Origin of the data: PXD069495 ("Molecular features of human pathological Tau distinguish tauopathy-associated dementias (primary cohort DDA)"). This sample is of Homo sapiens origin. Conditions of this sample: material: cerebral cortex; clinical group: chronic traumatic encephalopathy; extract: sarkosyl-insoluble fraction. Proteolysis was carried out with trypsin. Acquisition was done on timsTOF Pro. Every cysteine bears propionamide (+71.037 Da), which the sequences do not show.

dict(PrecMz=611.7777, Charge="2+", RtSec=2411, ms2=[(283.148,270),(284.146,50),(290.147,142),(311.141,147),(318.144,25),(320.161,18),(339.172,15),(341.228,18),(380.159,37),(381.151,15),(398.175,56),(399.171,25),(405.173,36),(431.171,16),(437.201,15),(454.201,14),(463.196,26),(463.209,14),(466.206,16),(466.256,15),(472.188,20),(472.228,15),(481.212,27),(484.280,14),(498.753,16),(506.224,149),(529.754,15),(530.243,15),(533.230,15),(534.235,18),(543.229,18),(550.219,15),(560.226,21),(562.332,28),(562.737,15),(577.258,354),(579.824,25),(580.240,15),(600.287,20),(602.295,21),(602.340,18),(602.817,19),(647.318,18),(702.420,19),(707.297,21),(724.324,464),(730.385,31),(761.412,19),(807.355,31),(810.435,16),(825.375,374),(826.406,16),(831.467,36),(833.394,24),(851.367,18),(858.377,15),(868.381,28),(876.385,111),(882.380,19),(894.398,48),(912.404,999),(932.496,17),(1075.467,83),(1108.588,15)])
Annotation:
mz,ion
283.15,a2+
290.15,y2+
311.14,b2+
320.16,internal TFA
380.16,b3-H2O+
398.18,b3+
405.17,y3+
481.21,b4-H2O+
506.22,y4+
560.23,y5-NH3+
577.26,y5+
707.30,y6-NH3+
724.32,y6+
807.36,y7-H2O+
825.38,y7+
894.40,y8-H2O+
912.40,y8+
1075.47,y9+
ID: FYSTFATDDR
Confidence in the match: firm, 99%
Modified residues: none; Formula: C55H75N13O19; Precursor error: +8.7 ppm; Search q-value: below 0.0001; Source protein: Enoyl-CoA hydratase, mitochondrial (ECHS1, P30084); Location: 263-272; Protein's organism: Homo sapiens; Residues the ladder does not order: D9-R10